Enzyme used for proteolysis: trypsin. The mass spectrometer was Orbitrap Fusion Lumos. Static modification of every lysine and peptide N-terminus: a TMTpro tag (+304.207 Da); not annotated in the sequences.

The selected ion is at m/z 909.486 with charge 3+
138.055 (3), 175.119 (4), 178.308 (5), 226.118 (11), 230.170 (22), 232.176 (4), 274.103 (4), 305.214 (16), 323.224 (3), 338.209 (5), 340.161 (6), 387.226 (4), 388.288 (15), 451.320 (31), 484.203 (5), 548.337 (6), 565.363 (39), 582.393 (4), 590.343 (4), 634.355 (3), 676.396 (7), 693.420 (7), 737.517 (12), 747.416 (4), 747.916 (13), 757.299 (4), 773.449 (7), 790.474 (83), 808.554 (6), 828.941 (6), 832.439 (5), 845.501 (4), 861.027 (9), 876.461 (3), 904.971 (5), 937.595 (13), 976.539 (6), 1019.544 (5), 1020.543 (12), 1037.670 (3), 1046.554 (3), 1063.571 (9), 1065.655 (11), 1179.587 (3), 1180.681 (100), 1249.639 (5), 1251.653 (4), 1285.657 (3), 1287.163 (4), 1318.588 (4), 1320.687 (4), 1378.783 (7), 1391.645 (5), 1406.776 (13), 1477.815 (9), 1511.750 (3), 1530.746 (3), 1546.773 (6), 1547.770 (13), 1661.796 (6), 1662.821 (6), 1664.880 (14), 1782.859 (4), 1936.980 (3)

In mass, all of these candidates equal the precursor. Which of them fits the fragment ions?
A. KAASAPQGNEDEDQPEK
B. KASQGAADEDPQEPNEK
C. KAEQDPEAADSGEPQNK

Candidate C, KAEQDPEAADSGEPQNK. Ion types: b and y; matched: 4 for A, 3 for B and 18 for C.

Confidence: 99%
Assigned peaks:
mz,ion
451.320,y(1) +K
565.363,y(2) +N
693.420,y(3) +Q
790.474,y(4) +P
976.539,y(6) +GE
1063.571,y(7) +S
1249.639,y(9) +AD
1546.773,y(12) +PEA
1661.796,y(13) +D
737.517,b(1) +K
808.554,b(2) +A
937.595,b(3) +E
1065.655,b(4) +Q
1180.681,b(5) +D
1406.776,b(7) +PE
1477.815,b(8) +A
832.439,b(10)²⁺ +AD
1936.980,b(13) +SGE
548.337,y(2)-NH3
676.396,y(3)-NH3
773.449,y(4)-NH3
387.226,y(4)-NH3²⁺
1046.554,y(7)-NH3
1378.783,a(7)
226.118,internal PQ
274.103,internal ADS
340.161,internal PQN
484.203,internal PEAAD
305.214,cleaved tag